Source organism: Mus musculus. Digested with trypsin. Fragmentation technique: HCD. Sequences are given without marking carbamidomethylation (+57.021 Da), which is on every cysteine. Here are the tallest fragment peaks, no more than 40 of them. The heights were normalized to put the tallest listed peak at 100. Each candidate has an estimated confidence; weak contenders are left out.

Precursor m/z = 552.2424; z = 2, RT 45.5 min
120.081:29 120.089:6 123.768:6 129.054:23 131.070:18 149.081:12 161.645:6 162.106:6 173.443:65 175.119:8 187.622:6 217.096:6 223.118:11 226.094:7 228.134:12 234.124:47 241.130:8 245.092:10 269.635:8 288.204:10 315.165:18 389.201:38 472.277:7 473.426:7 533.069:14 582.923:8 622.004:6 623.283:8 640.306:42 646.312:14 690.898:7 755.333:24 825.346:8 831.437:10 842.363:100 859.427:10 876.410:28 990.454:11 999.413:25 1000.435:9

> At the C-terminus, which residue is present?
Arginine (R)

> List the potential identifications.
NFSDNSTYR, confident

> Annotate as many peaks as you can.
175.119  y1
640.306  y5
755.333  y6
842.363  y7
623.283  y5-17
825.346  y7-17
245.092  b2-17
234.124  a2
120.081  Imm-F

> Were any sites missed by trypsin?
It has none.